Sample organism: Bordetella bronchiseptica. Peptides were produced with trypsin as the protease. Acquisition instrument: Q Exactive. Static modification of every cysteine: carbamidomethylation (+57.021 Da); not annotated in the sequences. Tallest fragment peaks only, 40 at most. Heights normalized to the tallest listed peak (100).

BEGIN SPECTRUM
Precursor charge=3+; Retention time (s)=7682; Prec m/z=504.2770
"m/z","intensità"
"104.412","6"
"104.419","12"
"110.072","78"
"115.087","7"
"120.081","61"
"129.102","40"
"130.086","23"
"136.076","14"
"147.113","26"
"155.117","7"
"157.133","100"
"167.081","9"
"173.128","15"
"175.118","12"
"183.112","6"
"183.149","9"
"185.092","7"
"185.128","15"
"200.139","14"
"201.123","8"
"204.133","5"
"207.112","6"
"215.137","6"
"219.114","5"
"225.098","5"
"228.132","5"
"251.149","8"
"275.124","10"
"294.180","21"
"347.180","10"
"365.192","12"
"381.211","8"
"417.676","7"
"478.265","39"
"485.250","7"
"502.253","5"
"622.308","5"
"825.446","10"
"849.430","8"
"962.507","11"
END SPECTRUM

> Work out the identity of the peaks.
157.13: a2; 110.07: Imm-H; 120.08: Imm-F; 129.10: y1-H2O; 478.27: y4; 147.11: y1; 130.09: y1-NH3; 294.18: y2; 185.13: b2; 200.14: int. IN-CO; 365.19: int. NIH; 962.51: y8; 275.12: int. HH; 825.45: y7; 167.08: int. PS-H2O; 381.21: y3; 251.15: int. IH; 485.25: int. HSFL; 185.09: int. PS; 228.13: int. IN; 225.10: int. HS; 502.25: int. NIHH

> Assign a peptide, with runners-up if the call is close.
AINIHHSFLPSFK 99%

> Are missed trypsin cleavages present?
None were missed.

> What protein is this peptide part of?
Formyltetrahydrofolate deformylase (purU_2, A0ABR4RAR7), residues 188 to 200.

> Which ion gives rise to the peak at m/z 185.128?
m/z 185.128 = b2; the first 2 residues (AI), charge 1+.

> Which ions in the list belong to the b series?
b2.